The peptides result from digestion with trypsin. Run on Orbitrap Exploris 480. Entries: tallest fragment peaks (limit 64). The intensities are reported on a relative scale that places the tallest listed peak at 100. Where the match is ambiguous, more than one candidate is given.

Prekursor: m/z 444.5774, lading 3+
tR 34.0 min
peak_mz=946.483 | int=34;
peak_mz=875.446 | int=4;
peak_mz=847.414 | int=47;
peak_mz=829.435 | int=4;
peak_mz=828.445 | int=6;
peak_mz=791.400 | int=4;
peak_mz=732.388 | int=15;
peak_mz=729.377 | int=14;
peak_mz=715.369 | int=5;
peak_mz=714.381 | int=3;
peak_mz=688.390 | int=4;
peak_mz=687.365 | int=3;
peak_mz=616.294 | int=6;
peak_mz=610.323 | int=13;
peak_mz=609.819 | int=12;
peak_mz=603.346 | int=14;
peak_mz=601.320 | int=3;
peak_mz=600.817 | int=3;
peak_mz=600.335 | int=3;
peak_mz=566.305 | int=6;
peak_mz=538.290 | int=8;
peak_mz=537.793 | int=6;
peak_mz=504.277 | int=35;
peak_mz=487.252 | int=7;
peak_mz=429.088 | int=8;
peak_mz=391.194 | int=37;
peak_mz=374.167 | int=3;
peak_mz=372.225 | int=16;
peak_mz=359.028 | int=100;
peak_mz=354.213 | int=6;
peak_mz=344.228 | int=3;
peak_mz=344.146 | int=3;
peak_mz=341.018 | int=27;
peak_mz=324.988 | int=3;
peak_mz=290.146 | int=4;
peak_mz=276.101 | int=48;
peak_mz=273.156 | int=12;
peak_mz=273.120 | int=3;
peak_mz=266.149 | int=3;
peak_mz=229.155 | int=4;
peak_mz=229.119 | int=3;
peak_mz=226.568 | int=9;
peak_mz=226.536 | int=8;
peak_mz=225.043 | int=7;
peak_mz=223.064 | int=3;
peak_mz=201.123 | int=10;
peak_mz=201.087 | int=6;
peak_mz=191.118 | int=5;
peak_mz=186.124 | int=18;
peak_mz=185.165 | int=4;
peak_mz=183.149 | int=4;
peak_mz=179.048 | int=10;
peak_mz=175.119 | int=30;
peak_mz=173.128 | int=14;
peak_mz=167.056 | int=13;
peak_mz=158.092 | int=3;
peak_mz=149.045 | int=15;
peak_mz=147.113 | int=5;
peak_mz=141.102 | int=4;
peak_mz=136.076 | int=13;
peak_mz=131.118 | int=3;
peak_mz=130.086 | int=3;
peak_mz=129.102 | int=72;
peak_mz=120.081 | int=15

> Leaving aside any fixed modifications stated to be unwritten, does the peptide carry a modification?
Nope.

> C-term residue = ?
Arginine, written R.

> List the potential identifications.
ISGKVDEVITDR
Estimated probability: 99%

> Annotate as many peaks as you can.
- y1 +R, 175.119
- y2 +D, 290.146
- y3 +T, 391.194
- y4 +I, 504.277
- y5 +V, 603.346
- y6 +E, 732.388
- y7 +D, 847.414
- y8 +V, 946.483
- y9++ +K, 537.793
- y10++ +G, 566.305
- y11++ +S, 609.819
- b2 +IS, 201.123
- b6, 600.335
- b7 +E, 729.377
- b8 +V, 828.445
- y1-NH3, 158.092
- y2-NH3, 273.120
- y3-NH3, 374.167
- y4-NH3, 487.252
- y6-H2O, 714.381
- y11-H2O++, 600.817
- a2, 173.128
- int. SGK, 273.156
- int. VDE, 344.146
- int. SGKV, 372.225
- y9++ M+1, 538.290
- y11-H2O++ M+1, 601.320
- y11++ M+1, 610.323

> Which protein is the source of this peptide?
M42 family peptidase (CBS1_04250, A0ABX5QRI4), residues 29 to 40.

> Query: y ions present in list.
y1, y2, y3, y4, y5, y6, y7, y8, y9, y10 and y11.

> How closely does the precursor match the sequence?
The calculated m/z equals 444.5770; accordingly, the error equals +0.8 ppm.

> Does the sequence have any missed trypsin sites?
Cleavage did not occur after K4; the total is 1.